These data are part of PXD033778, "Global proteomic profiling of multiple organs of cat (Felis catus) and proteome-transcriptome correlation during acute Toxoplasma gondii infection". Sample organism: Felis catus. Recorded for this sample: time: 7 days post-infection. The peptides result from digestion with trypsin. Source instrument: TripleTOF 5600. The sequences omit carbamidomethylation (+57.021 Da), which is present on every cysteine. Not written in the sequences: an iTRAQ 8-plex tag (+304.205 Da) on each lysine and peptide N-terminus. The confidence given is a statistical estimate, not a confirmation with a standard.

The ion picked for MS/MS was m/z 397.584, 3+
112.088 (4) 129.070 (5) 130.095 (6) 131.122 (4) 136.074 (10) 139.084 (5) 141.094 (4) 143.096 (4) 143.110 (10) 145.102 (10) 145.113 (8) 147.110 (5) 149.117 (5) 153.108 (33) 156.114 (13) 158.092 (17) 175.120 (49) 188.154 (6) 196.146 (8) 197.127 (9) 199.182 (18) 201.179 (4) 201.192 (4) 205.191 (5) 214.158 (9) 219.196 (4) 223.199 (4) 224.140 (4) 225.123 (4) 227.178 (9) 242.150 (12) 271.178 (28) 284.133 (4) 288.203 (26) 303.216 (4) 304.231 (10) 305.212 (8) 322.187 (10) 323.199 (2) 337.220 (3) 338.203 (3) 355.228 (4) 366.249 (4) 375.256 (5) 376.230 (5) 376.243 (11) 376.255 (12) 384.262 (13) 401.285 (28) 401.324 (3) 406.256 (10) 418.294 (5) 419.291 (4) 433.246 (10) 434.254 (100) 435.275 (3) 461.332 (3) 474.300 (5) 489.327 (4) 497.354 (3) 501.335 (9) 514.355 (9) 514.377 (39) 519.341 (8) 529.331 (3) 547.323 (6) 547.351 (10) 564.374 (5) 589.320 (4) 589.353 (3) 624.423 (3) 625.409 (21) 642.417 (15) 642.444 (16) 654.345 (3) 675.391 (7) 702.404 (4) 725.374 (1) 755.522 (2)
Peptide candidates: {"ALIDSVLR": "fairly high, 85%", "other": "very low, 15%"}
Modified residues: only the fixed ones
Formula: C46[13C]7H95N14[15N]O15
Theoretical neutral mass: 1189.7337 Da
Cleavages seen: 6 of 7
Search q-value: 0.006
Precursor neutral mass: 1189.730 Da
Identified fragments:
m/z 112.088: immonium R-NH3
m/z 158.092: y1-NH3
m/z 175.120: y1
m/z 271.178: y2-NH3
m/z 288.203: y2
m/z 305.212: intact tag
m/z 376.255: b1
m/z 461.332: a2
m/z 474.300: y4
m/z 489.327: b2
m/z 589.320: y5
m/z 702.404: y6